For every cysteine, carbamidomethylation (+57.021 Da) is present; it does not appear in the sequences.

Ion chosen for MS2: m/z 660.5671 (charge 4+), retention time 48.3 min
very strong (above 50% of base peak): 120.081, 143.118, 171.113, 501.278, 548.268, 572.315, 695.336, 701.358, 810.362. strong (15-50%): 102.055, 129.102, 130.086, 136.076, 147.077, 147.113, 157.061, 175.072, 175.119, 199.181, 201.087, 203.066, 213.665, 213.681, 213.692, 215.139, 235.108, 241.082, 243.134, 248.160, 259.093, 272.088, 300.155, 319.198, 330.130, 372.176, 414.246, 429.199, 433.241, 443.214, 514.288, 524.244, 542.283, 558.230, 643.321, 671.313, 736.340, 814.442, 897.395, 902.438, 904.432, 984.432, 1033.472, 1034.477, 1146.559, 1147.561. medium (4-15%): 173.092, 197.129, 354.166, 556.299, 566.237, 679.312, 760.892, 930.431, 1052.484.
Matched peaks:
y1	147.113
y2	248.160
y3	319.198
y4	433.241
y5	548.268
y6	695.336
y7	810.362
y8	897.395
y9	984.432
b2	171.113
b3	300.155
b4	429.199
b5	542.283
y1-H2O	129.102
y1-NH3	130.086
a2	143.118
a5	514.288
internal-AEE	330.130
internal-EEL-H2O	354.166
internal-EEL	372.176
internal-AEEL	443.214
E immonium	102.055
F immonium	120.081
Proposed peptides:
1) VAEELIFGTDHITTGASSDFDNATK - 0.99
Modified residues: none | Chemical formula: C114H175N29O43 | Bond coverage: 13 of 24 | From protein: ATP-dependent zinc metalloprotease YME1L1 (YME1L1, Q96TA2) | Protein's organism: Homo sapiens | Residues whose order the peaks leave open: V1-A2, I6-A16
Apparently also in the isolation window: EPYGHLGPAELLEASPAAR (3+), giving y1 175.119, y4 414.246, y5 501.278, y6 572.315, y7 701.358, y8 814.442

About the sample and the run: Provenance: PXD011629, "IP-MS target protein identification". Proteins were digested with trypsin. The fragmentation method was HCD.